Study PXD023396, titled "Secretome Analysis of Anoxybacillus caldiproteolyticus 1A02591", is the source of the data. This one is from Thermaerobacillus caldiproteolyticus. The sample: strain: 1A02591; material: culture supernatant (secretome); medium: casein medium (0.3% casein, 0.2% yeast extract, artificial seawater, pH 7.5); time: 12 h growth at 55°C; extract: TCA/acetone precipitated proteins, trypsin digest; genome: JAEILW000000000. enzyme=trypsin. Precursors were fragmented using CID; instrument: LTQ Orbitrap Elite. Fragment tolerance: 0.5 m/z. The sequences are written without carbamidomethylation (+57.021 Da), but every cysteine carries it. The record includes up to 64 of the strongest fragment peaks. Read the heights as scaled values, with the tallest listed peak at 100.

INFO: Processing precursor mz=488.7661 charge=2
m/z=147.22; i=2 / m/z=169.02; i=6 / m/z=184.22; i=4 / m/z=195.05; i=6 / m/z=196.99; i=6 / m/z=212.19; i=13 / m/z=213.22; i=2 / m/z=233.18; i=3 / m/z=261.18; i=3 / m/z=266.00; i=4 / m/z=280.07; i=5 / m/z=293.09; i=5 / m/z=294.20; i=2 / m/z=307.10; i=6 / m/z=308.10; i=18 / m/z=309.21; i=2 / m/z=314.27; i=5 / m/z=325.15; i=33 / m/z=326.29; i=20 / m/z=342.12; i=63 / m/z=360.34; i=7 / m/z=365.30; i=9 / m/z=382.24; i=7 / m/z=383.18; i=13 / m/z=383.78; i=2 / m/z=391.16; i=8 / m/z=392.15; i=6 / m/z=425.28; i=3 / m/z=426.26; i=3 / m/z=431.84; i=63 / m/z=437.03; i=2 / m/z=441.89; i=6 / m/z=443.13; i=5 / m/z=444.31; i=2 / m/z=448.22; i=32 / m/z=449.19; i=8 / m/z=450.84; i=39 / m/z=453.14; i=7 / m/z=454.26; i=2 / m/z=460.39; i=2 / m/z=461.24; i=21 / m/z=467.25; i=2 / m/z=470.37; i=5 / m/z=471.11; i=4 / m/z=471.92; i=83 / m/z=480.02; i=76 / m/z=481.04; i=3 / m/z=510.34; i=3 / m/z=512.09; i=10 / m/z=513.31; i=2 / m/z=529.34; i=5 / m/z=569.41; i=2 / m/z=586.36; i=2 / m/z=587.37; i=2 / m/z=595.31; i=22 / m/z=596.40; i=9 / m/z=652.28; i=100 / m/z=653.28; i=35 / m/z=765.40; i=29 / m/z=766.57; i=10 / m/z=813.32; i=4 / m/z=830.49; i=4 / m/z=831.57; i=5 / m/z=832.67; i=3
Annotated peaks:
ion	m/z
y6	652.28
precursor-18(2+)	480.02
y8(2+)	431.84
y6 M+1	653.28
b3	325.15
y4	448.22
y7	765.40
y5	595.31
b3-17	308.10
b2	212.19
y7(2+)	383.18
y7 M+1	766.57
y5 M+1	596.40
b4-17	365.30
y4 M+1	449.19
y3	391.16
b4	382.24
b2-17	195.05
b3-18	307.10
b5	529.34
b8	830.49
b8-17	813.32
b6	586.36
y1	147.22
Best candidate: NPIGFGPFK (firm)
Chemical formula: C48H69N11O11 | Calculated monoisotopic mass: 975.5178 Da | Precursor mass error: -0.2 ppm | Share of listed intensity explained: 59% | Bonds covered: 7 of 8 | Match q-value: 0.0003 | Taxon: Thermaerobacillus caldiproteolyticus | Measured neutral mass: 975.518 Da | Residues the ladder does not order: P7-F8